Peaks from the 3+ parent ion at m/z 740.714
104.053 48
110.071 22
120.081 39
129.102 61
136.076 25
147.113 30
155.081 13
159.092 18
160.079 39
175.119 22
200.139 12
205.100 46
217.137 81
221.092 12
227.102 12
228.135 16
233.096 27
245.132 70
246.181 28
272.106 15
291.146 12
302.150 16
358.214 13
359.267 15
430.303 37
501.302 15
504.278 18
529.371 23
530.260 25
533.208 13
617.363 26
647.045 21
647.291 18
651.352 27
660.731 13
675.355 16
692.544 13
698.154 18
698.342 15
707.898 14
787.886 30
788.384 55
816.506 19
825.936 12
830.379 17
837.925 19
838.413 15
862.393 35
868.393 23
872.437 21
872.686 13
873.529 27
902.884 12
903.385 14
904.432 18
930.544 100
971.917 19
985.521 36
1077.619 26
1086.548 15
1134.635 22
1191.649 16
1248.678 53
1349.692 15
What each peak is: y1+ +R = 175.119, y9+ = 985.521, y10+ +T = 1086.548, y14++ = 787.886, b2+ +YG = 221.092, b8+ = 872.437, b3-H2O+ = 302.150, b5-NH3+ = 530.260, immonium H = 110.071, immonium F = 120.081, immonium Y = 136.076, y14++ M+1 = 788.384
Candidate: YGVNIVPEFDTPGHALSFTR - 0.90
PTMs: none; Formula: C102H150N26O30; Monoisotopic mass: 2219.1011 Da; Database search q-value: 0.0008; Protein match: Beta-hexosaminidase Amuc_2136 (Amuc_2136, B2UPR7); Location: 331-350; Organism: Akkermansia muciniphila; Neutral mass: 2219.120 Da; Order not fixed by the main ion series: Y1-G2, V3-V6, P7-E8, F9-D10, P12-T19

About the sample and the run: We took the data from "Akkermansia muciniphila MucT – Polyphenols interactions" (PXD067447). The sample was obtained from Akkermansia muciniphila ATCC BAA-835. Sample details: strain: MucT (ATCC BAA-835); material: cells; medium: basal medium; treatment: vehicle control; time: 21 h. The protease here was trypsin. Fragmentation: HCD; instrument: Orbitrap Exploris 480.